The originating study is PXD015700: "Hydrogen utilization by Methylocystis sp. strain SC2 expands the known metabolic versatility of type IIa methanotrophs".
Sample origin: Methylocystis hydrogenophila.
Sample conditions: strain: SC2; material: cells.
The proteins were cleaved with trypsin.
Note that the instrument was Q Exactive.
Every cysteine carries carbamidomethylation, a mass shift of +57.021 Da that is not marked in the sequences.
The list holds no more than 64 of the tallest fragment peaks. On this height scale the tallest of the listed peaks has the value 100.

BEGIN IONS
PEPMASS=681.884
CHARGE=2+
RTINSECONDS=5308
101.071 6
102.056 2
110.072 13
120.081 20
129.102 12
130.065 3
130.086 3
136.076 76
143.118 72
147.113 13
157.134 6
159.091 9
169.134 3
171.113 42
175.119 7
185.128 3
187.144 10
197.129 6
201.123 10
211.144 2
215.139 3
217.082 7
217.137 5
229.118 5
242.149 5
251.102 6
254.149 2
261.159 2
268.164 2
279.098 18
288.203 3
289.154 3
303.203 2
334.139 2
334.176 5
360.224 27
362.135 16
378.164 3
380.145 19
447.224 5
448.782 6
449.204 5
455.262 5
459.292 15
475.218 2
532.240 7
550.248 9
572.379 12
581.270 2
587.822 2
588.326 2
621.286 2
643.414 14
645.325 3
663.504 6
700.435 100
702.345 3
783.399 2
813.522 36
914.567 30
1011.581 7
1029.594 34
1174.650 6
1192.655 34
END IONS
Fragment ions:
147.113: y1 +K
303.203: y3 +GV
360.224: y4 +G
459.292: y5 +V
572.379: y6 +L
643.414: y7 +A
700.435: y8 +G
813.522: y9 +I
914.567: y10 +T
1029.594: y11 +D
1192.655: y12 +Y
171.113: b2 +AV
334.176: b3 +Y
449.204: b4 +D
550.248: b5 +T
129.102: y1-18
130.086: y1-17
448.782: y10-18^2
1011.581: y11-18
1174.650: y12-18
587.822: y12-18^2
532.240: b5-18
645.325: b6-18
702.345: b7-18
143.118: a2
157.134: internal AL-28
185.128: internal AL
187.144: internal TI-28
197.129: internal TI-18
215.139: internal TI
217.082: internal DT
242.149: internal IGA
251.102: internal YD-28
279.098: internal YD
362.135: internal YDT-18
378.164: internal VYD
380.145: internal YDT
136.076: immonium Y
588.326: y12-18^2 isotope
Call: AVYDTIGALVGGVK
ID confidence: 99%
Mods: none
Chemical formula: C62H103N15O19
Monoisotopic mass: 1361.7555 Da
Bonds covered: 11 of 13
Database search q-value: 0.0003
Residues whose order the peaks leave open: A1-V2, G12-V13